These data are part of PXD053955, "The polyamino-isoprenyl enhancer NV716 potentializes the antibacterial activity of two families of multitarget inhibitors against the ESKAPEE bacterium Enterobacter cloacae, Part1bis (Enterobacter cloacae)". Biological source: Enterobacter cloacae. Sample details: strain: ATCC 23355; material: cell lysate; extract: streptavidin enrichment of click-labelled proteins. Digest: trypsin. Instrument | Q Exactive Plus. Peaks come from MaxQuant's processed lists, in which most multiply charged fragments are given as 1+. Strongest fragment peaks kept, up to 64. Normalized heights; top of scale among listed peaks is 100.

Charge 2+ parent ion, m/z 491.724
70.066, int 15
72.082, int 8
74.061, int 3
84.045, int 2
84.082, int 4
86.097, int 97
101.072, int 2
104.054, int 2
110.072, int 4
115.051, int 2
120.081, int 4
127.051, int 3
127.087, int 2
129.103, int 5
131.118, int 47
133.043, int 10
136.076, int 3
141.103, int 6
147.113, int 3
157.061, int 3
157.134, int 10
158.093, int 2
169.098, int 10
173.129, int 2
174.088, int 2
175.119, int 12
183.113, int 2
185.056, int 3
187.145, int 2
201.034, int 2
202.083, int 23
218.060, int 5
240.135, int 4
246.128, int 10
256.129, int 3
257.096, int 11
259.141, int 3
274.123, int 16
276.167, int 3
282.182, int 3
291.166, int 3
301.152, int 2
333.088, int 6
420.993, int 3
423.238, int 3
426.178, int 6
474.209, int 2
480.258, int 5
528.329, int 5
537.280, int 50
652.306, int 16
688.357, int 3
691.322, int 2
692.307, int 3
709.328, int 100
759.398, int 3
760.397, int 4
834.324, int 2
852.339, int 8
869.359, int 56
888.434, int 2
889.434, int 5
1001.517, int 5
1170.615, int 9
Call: LC(cam)GDGGFTR, 0.99
PTMs: carbamidomethylation on C2 | Monoisotopic mass: 981.4338 Da | Matched intensity: 64% | Bond coverage: 8 of 8 | Precursor neutral mass: 981.433 Da
Identified fragments: 74.061 [imm T], 86.097 [imm L/I], 115.051 [int. GG], 120.081 [imm F], 133.043 [imm C(cam)], 158.093 [y1-17], 175.119 [y1], 218.060 [int. C(cam)G], 246.128 [a2], 259.141 [y2-17], 274.123 [b2], 276.167 [y2], 333.088 [int. C(cam)GD], 423.238 [y3], 426.178 [y8-18^2], 480.258 [y4], 537.280 [y5], 652.306 [y6], 691.322 [y7-18], 692.307 [y7-17], 709.328 [y7], 852.339 [y8-17], 869.359 [y8]